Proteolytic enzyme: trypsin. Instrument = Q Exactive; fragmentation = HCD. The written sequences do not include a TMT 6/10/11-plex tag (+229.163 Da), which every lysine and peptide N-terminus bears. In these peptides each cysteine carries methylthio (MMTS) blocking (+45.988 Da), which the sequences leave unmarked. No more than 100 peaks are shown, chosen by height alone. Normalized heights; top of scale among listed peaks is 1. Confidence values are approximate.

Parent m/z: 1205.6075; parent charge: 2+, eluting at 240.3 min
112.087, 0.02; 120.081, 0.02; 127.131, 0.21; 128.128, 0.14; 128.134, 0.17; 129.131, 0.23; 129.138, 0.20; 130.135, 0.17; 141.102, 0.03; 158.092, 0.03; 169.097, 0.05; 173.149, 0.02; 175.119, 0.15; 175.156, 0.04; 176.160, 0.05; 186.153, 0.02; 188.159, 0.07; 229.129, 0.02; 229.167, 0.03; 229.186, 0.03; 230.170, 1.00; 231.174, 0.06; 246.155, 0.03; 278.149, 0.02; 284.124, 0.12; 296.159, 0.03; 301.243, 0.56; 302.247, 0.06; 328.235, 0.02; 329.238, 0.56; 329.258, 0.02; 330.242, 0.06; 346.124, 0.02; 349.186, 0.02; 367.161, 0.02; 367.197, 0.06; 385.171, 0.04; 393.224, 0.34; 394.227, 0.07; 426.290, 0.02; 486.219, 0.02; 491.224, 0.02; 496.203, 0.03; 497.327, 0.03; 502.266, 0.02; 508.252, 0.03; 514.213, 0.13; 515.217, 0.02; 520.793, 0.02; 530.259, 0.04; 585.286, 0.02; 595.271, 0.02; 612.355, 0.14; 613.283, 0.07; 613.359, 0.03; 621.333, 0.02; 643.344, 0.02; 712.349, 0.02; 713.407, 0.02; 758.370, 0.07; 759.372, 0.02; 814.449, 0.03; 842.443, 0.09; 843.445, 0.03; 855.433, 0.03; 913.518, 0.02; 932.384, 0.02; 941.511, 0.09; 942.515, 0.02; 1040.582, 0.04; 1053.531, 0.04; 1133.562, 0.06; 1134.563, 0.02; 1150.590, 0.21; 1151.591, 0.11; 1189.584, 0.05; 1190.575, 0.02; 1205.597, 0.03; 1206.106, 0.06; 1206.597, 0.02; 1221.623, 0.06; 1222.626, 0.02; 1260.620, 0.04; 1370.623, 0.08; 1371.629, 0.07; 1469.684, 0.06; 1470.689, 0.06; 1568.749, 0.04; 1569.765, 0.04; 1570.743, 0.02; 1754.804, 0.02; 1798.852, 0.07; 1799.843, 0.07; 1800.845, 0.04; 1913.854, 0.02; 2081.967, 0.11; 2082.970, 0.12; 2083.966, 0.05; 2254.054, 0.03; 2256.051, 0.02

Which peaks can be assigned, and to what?
175.119 y1, 246.155 y2, 393.224 y3, 508.252 y4, 621.333 y5, 855.433 y7, 1053.531 y9, 1150.590 y10, 1221.623 y11, 1370.623 y12, 1469.684 y13, 1568.749 y14, 1798.852 y16, 1913.854 y17, 2081.967 y19, 329.238 b1, 426.290 b2, 497.327 b3, 612.355 b4, 713.407 b5, 842.443 b6, 941.511 b7, 1040.582 b8, 1189.584 b9, 1260.620 b10, 158.092 y1-17, 229.129 y2-17, 491.224 y4-17, 1133.562 y10-17, 301.243 a1, 814.449 a6, 913.518 a7, 1205.597 p^2+, 141.102 internal-PA-28, 169.097 internal-PA, 278.149 internal-PPT-18, 284.124 internal-PAD, 296.159 internal-PPT, 346.124 internal-DTE, 367.197 internal-APPT, 385.171 internal-PADT, 514.213 internal-PADTE, 530.259 internal-PPTAY, 613.283 internal-PADTEV, 643.344 internal-PPTAYI, 112.087 imm(R-17), 120.081 imm(F), 230.170 tag ion, 127.131 tag reporter, 128.128 tag reporter, 128.134 tag reporter, 129.131 tag reporter, 129.138 tag reporter, 130.135 tag reporter, 231.174 tag ion isotope, 302.247 a1 isotope, 330.242 b1 isotope, 394.227 y3 isotope, 515.217 internal-PADTE isotope, 613.359 b4 isotope, 843.445 b6 isotope, 942.515 b7 isotope, 1134.563 y10-17 isotope, 1151.591 y10 isotope, 1206.106 p^2+ isotope, 1206.597 p^2+ 2nd isotope, 1222.626 y11 isotope, 1371.629 y12 isotope, 1470.689 y13 isotope, 1569.765 y14 isotope, 1799.843 y16 isotope, 1800.845 y16 2nd isotope, 2082.970 y19 isotope, 2083.966 y19 2nd isotope

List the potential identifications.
{"VPADTEVVCAPPTAYIDFAR": "99%"}

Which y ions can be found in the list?
y1, y2, y3, y4, y5, y7, y9, y10, y11, y12, y13, y14, y16, y17 and y19.

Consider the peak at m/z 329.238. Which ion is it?
Identity of m/z 329.238: b1 - the first residue (V), charge 1+.